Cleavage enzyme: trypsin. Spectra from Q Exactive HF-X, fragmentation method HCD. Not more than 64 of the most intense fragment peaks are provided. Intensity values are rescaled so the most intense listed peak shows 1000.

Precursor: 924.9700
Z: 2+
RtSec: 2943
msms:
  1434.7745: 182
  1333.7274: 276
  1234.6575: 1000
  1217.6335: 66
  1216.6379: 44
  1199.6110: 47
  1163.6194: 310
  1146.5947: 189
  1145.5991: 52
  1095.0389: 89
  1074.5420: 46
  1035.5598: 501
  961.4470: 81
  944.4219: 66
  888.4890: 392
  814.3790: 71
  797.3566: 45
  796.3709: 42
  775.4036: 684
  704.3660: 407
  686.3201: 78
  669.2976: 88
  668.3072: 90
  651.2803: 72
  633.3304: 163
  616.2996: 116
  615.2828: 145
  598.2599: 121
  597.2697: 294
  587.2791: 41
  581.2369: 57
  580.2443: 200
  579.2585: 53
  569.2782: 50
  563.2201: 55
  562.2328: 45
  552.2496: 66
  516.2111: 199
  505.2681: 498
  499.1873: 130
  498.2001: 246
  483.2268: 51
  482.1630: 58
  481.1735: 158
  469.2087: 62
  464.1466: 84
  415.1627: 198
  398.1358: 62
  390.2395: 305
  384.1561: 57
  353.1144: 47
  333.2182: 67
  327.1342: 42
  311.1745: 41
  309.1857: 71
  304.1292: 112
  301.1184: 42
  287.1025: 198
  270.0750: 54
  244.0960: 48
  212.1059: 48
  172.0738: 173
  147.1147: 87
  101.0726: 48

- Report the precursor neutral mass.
  1847.925 Da, found by subtracting 1.00728 from the m/z and multiplying the difference by 2.

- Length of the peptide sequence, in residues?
  Peptide length = 18 residues.

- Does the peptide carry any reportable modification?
  Yes. Mods: deamidation on N14.

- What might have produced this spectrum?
  - NGDQTVAQFIAAQN[Deamidated]GSVK	secure, 99%

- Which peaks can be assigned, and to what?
  y(1)	147.1147
y(3)	333.2182
y(4)	390.2395
y(5)	505.2681
y(6)	633.3304
y(7)	704.3660
y(8)	775.4036
y(9)	888.4890
y(10)	1035.5598
y(11)	1163.6194
y(12)	1234.6575
y(13)	1333.7274
y(14)	1434.7745
b(2)	172.0738
b(3)	287.1025
b(4)	415.1627
b(5)	516.2111
b(6)	615.2828
b(7)	686.3201
b(8)	814.3790
b(9)	961.4470
b(10)	1074.5420
y(6)-NH3	616.2996
y(11)-H2O	1145.5991
y(11)-NH3	1146.5947
y(12)-H2O	1216.6379
y(12)-NH3	1217.6335
b(3)-NH3	270.0750
b(4)-NH3	398.1358
b(5)-H2O	498.2001
b(5)-NH3	499.1873
b(6)-H2O	597.2697
b(6)-NH3	598.2599
b(7)-H2O	668.3072
b(7)-NH3	669.2976
b(8)-H2O	796.3709
b(8)-NH3	797.3566
b(9)-NH3	944.4219
DQ internal	244.0960
GDQ internal	301.1184
Q immonium	101.0726